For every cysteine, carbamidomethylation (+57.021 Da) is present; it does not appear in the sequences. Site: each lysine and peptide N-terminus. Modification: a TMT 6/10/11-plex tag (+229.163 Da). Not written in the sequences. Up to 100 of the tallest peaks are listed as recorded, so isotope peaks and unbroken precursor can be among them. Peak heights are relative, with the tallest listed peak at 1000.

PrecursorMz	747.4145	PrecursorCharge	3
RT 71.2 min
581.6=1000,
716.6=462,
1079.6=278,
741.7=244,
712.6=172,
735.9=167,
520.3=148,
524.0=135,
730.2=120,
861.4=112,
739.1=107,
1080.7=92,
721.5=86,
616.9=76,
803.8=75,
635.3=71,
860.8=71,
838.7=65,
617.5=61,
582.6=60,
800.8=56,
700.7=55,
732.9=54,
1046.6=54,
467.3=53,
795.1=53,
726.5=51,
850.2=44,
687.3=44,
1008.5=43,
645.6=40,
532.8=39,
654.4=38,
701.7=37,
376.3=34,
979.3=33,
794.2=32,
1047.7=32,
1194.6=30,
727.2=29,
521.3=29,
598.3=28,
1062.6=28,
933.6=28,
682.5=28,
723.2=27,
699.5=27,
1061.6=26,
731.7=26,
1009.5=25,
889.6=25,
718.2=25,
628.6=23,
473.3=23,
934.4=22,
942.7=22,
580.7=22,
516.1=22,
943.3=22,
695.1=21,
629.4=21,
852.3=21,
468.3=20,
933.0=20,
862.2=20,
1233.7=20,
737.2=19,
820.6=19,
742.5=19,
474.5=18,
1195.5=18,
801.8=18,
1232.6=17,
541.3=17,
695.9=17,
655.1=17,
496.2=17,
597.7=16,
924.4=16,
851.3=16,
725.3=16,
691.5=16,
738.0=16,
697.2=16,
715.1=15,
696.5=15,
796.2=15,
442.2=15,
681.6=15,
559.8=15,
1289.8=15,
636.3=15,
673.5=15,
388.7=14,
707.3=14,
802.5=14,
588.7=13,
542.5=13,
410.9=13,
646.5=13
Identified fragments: 376.3 y1 +K, 520.3 y3 +GS, 635.3 y4 +D, 1008.5 y8, 1079.6 y9 +A, 1194.6 y10 +N[+0.9840], 654.4 y11 2+ +L, 933.6 b6, 1046.6 b7 +L, 524.0 b7 2+, 581.6 b8 2+ +N[+0.9840], 616.9 b9 2+ +A, 861.4 b14 2+, 889.6 b15 2+ +G, 933.0 b16 2+ +S, 1061.6 y9-H2O, 741.7 precursor-H2O 3+, 521.3 y3 isotope, 636.3 y4 isotope, 1009.5 y8 isotope, 1047.7 b7 isotope, 1080.7 y9 isotope, 1195.5 y10 isotope
Hits:
- RVYATILN[+0.9840]AGTNTDGSK: 98%
Modified residues: deamidation on N8
Error: +0.1 ppm
Backbone bonds with an ion: 8 of 16
Source protein: Fatty acid synthase (Fasn, P19096)
Location: 241-257
Protein's organism: Mus musculus
Neutral mass: 2239.222 Da
Order taken from the database: R1-I6, G10-T13

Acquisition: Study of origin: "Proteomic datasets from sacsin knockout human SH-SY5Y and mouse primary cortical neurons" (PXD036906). The sample is from Mus musculus. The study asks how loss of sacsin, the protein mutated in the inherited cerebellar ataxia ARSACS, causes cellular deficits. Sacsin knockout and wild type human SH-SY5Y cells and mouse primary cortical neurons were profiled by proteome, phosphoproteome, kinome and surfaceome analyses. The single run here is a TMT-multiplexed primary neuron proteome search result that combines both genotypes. The proteins underwent trypsin digestion. The spectra were recorded with CID fragmentation. Low-resolution MS/MS; allow 0.5 m/z on fragment masses.